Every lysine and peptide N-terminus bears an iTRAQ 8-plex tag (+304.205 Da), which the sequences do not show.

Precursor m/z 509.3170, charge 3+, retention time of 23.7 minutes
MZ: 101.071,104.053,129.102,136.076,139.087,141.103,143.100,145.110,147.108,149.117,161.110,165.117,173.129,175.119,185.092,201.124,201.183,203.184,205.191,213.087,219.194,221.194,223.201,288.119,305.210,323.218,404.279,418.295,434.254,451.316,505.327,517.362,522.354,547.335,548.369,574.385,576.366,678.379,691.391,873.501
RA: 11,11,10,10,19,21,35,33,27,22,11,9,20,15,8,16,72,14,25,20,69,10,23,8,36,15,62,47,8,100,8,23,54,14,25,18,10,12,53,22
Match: VTADISLAK
Match probability: 50%
Other possibilities: VTADLSLAK (prob. 50%)
Ion assignments under the best match:
mz,ion
451.316,y1
404.279,b1
522.354,y2
691.391,b4
305.210,intact tag
548.369,a3
873.501,b6-H2O
576.366,b3
288.119,int. TAD
505.327,b2

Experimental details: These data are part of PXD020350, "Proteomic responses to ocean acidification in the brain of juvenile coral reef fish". The sample was prepared from Acanthochromis polyacanthus. Conditions of this sample: material: whole brain; time: juvenile, 5 weeks old; extract: protein, tryptic peptides, SCX fractionated; mixed channels: control and elevated CO2 (short-term, long-term, inter-generational) for sensitive and tolerant parental phenotypes. Digestion protease: trypsin. The instrument was Q Exactive HF.